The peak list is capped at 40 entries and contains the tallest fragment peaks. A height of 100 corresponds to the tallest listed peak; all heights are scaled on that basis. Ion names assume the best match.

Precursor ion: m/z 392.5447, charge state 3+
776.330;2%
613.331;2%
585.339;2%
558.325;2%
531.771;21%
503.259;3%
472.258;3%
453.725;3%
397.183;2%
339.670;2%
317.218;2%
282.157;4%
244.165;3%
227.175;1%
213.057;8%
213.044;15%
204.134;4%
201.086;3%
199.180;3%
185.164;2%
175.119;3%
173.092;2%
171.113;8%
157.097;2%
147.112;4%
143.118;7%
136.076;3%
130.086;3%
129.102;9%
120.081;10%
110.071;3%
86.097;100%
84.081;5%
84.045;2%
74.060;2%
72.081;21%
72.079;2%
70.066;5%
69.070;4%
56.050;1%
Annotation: 86.097 [L/I immonium], 72.081 [V immonium], 531.771 [y9²⁺], 129.102 [internal GV-CO], 171.113 [b2], 143.118 [a2], 282.157 [y4²⁺], 175.119 [y1], 503.259 [y8²⁺], 453.725 [y7²⁺], 339.670 [y5²⁺], 397.183 [y6²⁺], 74.060 [T immonium], 157.097 [internal GV], 776.330 [y6-NH3]
Best candidate: IGVLDDTRMR (99%)
Matched intensity: 67%
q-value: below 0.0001
From protein: Small subunit ribosomal protein S9 (CNAG_02331, J9VMN2)
Species: Cryptococcus neoformans
Residues the ladder does not order: T7-M9

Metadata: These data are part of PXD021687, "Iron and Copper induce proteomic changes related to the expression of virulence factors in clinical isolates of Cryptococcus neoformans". Sample organism: Cryptococcus neoformans VNI. Sample conditions: strain: clinical isolate 2807 (VNI); material: cytoplasmic protein extract of yeast cells; medium: minimal medium. The sample was digested using trypsin. Spectrometer: Q Exactive HF.